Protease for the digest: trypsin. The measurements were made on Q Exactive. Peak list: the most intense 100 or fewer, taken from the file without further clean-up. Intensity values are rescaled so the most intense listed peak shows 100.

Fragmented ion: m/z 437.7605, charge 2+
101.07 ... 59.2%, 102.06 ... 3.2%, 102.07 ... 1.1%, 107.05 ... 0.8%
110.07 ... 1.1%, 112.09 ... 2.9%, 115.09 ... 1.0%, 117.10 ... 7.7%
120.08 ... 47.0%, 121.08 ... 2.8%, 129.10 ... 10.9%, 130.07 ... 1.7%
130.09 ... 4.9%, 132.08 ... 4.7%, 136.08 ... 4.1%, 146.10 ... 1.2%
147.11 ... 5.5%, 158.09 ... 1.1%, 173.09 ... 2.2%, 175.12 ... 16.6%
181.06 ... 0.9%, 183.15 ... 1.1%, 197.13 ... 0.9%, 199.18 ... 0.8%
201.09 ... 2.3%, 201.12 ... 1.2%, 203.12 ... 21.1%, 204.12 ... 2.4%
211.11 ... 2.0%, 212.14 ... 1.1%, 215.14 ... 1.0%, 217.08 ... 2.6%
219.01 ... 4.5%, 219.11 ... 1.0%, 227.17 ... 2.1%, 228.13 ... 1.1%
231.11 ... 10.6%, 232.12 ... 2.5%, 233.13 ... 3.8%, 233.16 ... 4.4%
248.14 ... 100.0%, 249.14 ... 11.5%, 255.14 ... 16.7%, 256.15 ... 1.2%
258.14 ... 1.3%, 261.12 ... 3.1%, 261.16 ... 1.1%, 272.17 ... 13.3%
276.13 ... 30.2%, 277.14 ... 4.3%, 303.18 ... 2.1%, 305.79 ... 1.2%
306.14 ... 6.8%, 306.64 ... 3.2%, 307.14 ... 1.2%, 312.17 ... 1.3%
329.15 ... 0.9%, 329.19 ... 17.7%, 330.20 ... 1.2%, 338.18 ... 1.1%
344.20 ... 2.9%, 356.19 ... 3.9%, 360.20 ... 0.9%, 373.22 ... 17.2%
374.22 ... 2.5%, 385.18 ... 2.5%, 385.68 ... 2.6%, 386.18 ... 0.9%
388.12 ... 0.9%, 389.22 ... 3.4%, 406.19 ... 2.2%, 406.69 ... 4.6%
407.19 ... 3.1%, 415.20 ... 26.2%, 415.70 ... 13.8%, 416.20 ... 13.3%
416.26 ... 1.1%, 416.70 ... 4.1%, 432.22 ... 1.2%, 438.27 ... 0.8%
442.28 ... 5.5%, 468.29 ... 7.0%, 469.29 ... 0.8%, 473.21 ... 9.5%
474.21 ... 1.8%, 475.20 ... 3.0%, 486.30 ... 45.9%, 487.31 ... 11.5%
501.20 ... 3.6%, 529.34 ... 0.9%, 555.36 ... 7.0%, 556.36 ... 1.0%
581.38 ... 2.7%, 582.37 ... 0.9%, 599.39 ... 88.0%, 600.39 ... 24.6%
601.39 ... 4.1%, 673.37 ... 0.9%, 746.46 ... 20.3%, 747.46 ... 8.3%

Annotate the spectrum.
| m/z | ion |
|---|---|
| 101.07 | a1 |
| 102.07 | a1+i |
| 112.09 | imm. R-NH3 |
| 120.08 | imm. F |
| 121.08 | imm. F+i |
| 158.09 | y1-NH3 |
| 175.12 | y1 |
| 197.13 | int. LT-H2O |
| 199.18 | int. LL-CO |
| 215.14 | int. LT |
| 227.17 | int. LL |
| 233.16 | int. FL-CO |
| 248.14 | a2 |
| 249.14 | a2+i |
| 255.14 | y2-NH3 |
| 256.15 | y2-NH3+i |
| 261.16 | int. FL |
| 272.17 | y2 |
| 276.13 | b2 |
| 277.14 | b2+i |
| 356.19 | y3-NH3 |
| 373.22 | y3 |
| 374.22 | y3+i |
| 389.22 | b3 |
| 468.29 | y4-H2O |
| 469.29 | y4-H2O+i |
| 486.30 | y4 |
| 487.31 | y4+i |
| 581.38 | y5-H2O |
| 599.39 | y5 |
| 600.39 | y5+i |
| 601.39 | y5+2i |
| 746.46 | y6 |
| 747.46 | y6+i |

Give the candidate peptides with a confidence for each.
(+57.02)-AFLLTPR
Estimated probability: 0.85